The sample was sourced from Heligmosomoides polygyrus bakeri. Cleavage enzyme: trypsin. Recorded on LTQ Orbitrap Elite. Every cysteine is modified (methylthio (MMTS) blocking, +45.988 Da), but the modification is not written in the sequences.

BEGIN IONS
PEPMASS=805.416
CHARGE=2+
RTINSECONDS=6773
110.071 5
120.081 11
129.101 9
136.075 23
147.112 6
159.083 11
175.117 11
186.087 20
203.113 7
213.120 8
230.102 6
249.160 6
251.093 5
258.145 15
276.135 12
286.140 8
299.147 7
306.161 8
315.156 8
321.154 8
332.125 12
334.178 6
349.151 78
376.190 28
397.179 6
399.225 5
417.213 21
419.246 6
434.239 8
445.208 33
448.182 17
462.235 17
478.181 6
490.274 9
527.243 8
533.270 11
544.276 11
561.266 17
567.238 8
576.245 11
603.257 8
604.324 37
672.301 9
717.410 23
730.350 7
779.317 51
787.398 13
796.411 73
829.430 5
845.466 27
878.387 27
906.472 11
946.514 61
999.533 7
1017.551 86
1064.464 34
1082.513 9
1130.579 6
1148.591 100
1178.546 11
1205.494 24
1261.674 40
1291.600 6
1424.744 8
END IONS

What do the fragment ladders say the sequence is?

The neutral mass calculated from the precursor m/z 805.416 and charge 2+ is 1608.817 Da.

y ions: C-terminus first, starting mass water plus a proton (19.018):
y1 175.117: +156.099 = R
y2 306.161: +131.044 = M
y3 419.246: +113.085 = L/I
y5 604.324: +185.078 = a gap that may be A + N, or G + Q (this step gives no order)
y6 717.410: +113.086 = L/I
y7 845.466: +128.056 = Q
y8 946.514: +101.048 = T
y9 1017.551: +71.037 = A
y10 1148.591: +131.040 = M
y11 1261.674: +113.083 = L/I
y12 1424.744: +163.070 = Y
Between the last y ion and the whole peptide (MH+): 185.08 = a gap that may be A + N, or G + Q (this step gives no order)

Series: b; read from: N-terminus; start: a proton (1.007):
b2 186.087: +185.080 = a gap that may be A + N, or G + Q (this step gives no order)
b3 349.151: +163.064 = Y
b4 462.235: +113.084 = L/I

What the steps support is <gap 185.080>YLMATQL<gap 185.078>LMR; they leave the rest open. I and L are not distinguished.

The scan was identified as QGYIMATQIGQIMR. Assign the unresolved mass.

185.080 Da is QG, whose residues add up to 185.080.
185.078 Da is GQ, whose residues add up to 185.080.
Peptide mass: 1608.812 Da (calculated).

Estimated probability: 99%
Marked peaks: {"1148.59": "y10", "1017.55": "y9", "349.15": "b3", "796.41": "precursor-H2O^2", "946.51": "y8", "1261.67": "y11", "604.32": "y5", "445.21": "b4-NH3", "845.47": "y7", "717.41": "y6", "136.08": "Y immonium", "417.21": "int(IMAT)", "186.09": "b2", "462.24": "b4", "332.13": "b3-NH3", "576.25": "b5-NH3", "175.12": "y1", "1424.74": "y12", "306.16": "y2", "321.15": "a3", "434.24": "a4", "999.53": "y9-H2O", "419.25": "y3", "334.18": "int(GYI)", "1130.58": "y10-H2O"}